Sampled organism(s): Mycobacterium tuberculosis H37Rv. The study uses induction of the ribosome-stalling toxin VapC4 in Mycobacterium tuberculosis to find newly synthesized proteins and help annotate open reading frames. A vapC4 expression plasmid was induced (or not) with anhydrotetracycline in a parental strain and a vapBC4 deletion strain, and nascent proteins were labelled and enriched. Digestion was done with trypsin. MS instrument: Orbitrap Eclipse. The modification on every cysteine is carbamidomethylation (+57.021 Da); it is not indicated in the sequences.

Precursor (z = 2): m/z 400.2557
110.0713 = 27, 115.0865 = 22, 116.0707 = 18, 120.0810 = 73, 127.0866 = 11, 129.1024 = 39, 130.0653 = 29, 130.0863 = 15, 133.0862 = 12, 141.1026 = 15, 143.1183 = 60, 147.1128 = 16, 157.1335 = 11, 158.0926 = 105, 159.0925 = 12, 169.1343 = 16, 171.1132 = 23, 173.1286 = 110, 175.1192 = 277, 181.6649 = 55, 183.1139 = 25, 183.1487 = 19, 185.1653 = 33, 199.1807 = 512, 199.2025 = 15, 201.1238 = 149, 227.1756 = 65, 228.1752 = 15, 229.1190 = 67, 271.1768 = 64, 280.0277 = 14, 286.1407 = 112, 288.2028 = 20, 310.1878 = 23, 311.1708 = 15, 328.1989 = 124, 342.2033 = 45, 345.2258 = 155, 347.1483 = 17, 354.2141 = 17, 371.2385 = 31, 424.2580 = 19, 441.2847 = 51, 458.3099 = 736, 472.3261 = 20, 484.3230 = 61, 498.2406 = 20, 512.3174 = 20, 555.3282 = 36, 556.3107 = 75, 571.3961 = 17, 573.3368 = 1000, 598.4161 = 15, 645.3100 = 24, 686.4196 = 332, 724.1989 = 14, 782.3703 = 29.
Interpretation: LLDLGLR
Match confidence: low, 50%
Alternatives: ILDIGLR, low, 50%
Observed mass: 798.497 Da
Fragment ions under the best match: 143.1183 (int. LG-CO) | 158.0926 (y1-NH3) | 171.1132 (int. LG) | 175.1192 (y1) | 199.1807 (a2) | 201.1238 (int. LD-CO) | 227.1756 (b2) | 229.1190 (int. LD) | 271.1768 (y2-NH3) | 286.1407 (int. DLG) | 288.2028 (y2) | 328.1989 (y3-NH3) | 342.2033 (b3) | 345.2258 (y3) | 441.2847 (y4-NH3) | 458.3099 (y4) | 555.3282 (y5-H2O) | 556.3107 (y5-NH3) | 573.3368 (y5) | 686.4196 (y6)